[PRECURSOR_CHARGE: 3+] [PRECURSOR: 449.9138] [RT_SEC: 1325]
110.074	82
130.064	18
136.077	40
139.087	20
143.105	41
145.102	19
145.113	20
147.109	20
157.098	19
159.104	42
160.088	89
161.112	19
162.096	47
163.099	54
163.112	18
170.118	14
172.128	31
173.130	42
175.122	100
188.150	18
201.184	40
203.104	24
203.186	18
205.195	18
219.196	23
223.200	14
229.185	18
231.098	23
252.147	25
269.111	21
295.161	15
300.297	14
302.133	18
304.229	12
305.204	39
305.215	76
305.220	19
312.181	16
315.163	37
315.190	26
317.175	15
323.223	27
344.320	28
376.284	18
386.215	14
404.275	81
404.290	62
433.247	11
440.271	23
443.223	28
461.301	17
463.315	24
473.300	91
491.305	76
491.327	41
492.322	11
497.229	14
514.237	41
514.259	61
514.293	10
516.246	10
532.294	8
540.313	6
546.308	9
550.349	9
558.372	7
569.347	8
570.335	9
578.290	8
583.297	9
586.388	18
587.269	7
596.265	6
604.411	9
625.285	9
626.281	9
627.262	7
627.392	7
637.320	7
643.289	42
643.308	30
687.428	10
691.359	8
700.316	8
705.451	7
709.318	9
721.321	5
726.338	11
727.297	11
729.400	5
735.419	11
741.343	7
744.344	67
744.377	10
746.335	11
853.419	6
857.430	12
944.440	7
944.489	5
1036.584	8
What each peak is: y1 175.122, y2 312.181, y3 443.223, y4 514.259, y5 643.289, y6 744.344, y7 857.430, b1 404.275, b2 491.305, b3 604.411, b4 705.451, b7 1036.584, y4-NH3 497.229, y5-H2O 625.285, y5-NH3 626.281, y6-H2O 726.338, b2-H2O 473.300, b3-H2O 586.388, b4-H2O 687.428, a1 376.284, a2 463.315, imm(H) 110.074, cleaved tag 305.215
ID: (itraq8)-VSITEAMHR
Conf.: very high, 99%
Mods: an iTRAQ 8-plex tag on the N-terminus | Molecular formula: C50[13C]7H98N17[15N]O17S | Theoretical neutral mass: 1346.7283 Da | Precursor error: -6.5 ppm | Explained intensity: 36% | Backbone bonds with an ion: 8 of 8 | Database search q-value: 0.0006 | Protein's organism: Felis catus | Residues whose order the peaks leave open: none

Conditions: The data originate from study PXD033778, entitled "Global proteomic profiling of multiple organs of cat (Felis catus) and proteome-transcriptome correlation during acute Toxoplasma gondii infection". The sample analysed here came from Felis catus. Sample conditions: time: 7 days post-infection. Digestion was done with trypsin. Tandem mass spectra were obtained on TripleTOF 5600.